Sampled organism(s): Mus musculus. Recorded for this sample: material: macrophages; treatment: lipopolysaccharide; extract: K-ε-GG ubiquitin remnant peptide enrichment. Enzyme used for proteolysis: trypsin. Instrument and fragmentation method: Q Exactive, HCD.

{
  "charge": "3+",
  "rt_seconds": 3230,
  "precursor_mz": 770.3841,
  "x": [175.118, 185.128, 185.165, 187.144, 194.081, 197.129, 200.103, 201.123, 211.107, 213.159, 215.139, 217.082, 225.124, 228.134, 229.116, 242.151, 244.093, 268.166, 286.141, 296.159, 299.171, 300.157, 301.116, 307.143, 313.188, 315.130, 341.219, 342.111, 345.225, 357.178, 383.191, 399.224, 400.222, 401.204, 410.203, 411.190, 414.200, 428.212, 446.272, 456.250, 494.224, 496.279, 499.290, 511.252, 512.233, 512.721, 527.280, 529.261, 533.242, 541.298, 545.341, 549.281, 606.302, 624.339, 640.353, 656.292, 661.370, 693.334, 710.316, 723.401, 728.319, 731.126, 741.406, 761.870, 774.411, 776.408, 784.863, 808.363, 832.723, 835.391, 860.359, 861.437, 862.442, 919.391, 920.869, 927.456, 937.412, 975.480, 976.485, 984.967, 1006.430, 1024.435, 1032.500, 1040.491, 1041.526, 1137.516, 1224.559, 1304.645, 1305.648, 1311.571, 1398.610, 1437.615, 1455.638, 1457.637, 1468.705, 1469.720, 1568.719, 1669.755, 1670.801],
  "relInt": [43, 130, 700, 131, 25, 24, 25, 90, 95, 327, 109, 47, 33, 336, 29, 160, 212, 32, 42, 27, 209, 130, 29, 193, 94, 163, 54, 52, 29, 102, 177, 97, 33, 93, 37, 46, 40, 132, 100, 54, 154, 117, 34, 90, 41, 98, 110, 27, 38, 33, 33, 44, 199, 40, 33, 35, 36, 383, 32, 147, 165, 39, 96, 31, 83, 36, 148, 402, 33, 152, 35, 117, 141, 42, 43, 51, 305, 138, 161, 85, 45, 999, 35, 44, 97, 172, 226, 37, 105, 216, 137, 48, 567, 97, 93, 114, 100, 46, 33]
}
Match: VLQDALTIGSSSLSEDSGK[GG]C[Carbamidomethyl]K (0.99)
Modifications: a diglycine remnant of ubiquitin on K19 and carbamidomethylation on C20
Calculated mass: 2308.1217 Da
Error: +3.8 ppm
Bonds covered: 18 of 20
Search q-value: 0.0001
Taxon: Mus musculus
Stretches of unproven order: V1-L2, C20-K21
Matched peaks:
ion	m/z
y2	307.143
y3	549.281
y4	606.302
y5	693.334
y6	808.363
y7	937.412
y8	1024.435
y8^2	512.721
y9	1137.516
y10	1224.559
y11	1311.571
y11^2	656.292
y12	1398.610
y13	1455.638
y13^2	728.319
y14	1568.719
y14^2	784.863
y15	1669.755
y15^2	835.391
y17^2	927.456
y18^2	984.967
b2	213.159
b3	341.219
b4	456.250
b5	527.280
b7	741.406
y7-18	919.391
y8-18	1006.430
y13-18	1437.615
y19-17^2	1040.491
b7-18	723.401
a2	185.165
a5	499.290
int AL	185.128
int LT-28	187.144
int LT-18	197.129
int SL	201.123
int LT	215.139
int SE	217.082
int LQ	242.151
int QD	244.093
int DAL	300.157
int QDA	315.130
int LQD	357.178
int DALT	401.204
int LQDA	428.212